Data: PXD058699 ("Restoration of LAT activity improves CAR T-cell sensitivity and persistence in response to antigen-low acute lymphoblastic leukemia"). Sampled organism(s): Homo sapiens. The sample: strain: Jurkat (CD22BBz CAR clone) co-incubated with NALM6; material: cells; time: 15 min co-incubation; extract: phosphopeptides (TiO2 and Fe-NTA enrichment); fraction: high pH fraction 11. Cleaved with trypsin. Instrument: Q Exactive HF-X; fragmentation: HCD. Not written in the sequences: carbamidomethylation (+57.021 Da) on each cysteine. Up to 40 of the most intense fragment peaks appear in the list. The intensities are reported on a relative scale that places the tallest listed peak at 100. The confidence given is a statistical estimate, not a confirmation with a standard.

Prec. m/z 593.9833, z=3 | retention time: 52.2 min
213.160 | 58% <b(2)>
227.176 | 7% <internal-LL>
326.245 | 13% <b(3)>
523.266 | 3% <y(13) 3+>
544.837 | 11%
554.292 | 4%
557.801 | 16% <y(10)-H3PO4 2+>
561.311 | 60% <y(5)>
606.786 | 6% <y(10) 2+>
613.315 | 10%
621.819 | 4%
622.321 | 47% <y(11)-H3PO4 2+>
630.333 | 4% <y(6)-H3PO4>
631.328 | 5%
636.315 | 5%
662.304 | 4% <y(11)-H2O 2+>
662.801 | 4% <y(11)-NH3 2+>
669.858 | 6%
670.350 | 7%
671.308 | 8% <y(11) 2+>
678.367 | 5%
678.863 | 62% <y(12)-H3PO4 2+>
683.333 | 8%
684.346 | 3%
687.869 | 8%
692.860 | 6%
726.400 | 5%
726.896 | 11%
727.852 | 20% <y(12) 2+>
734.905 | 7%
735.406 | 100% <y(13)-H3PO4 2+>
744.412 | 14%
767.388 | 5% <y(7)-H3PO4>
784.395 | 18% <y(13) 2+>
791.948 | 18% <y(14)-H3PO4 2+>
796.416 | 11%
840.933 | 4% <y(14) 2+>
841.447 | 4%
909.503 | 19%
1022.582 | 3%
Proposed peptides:
- VLLLEANR[Label:13C(6)]HS[Phospho]PGPER[Label:13C(6)]: 99%
Mods: a heavy SILAC label on R8, phosphorylation on S10 and a heavy SILAC label on R15; Theoretical neutral mass: 1778.9231 Da; Mass error: +2.8 ppm; Backbone bonds with an ion: 6 of 14; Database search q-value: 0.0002; Source protein: CAP-Gly domain-containing linker protein 2 (CLIP2, Q9UDT6); Position in protein: 914-928; Residues whose order the peaks leave open: A6-S10, P11-R15